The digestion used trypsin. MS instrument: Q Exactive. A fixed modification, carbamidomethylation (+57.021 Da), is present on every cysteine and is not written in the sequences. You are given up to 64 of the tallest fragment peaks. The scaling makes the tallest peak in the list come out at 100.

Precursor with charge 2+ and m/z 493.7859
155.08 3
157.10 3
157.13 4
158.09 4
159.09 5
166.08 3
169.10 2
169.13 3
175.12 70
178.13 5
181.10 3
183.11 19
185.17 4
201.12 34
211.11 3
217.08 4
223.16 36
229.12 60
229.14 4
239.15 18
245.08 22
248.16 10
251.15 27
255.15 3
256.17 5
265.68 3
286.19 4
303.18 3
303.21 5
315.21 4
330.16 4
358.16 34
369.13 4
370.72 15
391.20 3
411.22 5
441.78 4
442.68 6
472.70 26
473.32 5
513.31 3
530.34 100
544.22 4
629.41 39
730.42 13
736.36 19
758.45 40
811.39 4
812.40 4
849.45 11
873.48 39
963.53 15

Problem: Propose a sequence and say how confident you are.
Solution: LDEVGGLKR (very high, 99%)

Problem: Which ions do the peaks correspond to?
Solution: {"157.10": "int. VG", "158.09": "y1-NH3", "175.12": "y1", "201.12": "a2", "211.11": "b2-H2O", "217.08": "int. DE-CO", "229.12": "b2", "245.08": "int. DE", "265.68": "y5++", "286.19": "y2-NH3", "303.21": "y2", "315.21": "y6++", "330.16": "a3", "358.16": "b3", "370.72": "y7-H2O++", "473.32": "y4", "513.31": "y5-NH3", "530.34": "y5", "629.41": "y6", "758.45": "y7", "873.48": "y8"}

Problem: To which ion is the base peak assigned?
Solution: You are looking at y5 at m/z 530.34, which corresponds to the last 5 residues (GGLKR), charge 1+.

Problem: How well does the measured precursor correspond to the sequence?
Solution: The theoretical m/z is 493.7851, which gives an error of +1.6 ppm.

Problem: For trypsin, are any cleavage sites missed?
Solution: The count is 1, after K8.